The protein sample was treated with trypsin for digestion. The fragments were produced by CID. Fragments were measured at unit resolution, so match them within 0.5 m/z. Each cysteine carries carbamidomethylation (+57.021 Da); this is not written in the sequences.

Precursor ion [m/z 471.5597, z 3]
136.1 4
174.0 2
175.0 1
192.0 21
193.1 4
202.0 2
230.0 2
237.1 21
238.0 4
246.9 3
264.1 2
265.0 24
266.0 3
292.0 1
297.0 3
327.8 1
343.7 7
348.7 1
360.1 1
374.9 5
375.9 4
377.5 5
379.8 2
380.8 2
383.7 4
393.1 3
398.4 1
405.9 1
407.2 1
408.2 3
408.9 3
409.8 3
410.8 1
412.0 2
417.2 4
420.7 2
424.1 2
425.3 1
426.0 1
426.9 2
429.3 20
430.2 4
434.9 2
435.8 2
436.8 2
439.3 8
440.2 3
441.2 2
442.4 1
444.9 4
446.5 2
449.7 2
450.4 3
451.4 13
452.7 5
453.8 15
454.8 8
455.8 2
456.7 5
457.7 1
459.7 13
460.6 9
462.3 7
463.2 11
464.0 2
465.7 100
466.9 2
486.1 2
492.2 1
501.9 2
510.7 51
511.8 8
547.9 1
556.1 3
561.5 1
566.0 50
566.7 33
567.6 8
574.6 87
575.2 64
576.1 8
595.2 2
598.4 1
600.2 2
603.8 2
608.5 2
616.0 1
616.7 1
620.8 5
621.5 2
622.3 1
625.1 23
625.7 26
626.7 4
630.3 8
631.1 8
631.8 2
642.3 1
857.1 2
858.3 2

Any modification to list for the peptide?
No, nothing to report.

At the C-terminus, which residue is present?
K, that is, lysine.

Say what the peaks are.
429.3 = y7++, 510.7 = y8++, 574.6 = y9++, 265.0 = b2, 393.1 = b3, 237.1 = a2, 625.1 = b10-H2O++ or y10++, 465.7 = parent-H2O+++

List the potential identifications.
YTQYPCNPNKK, 0.99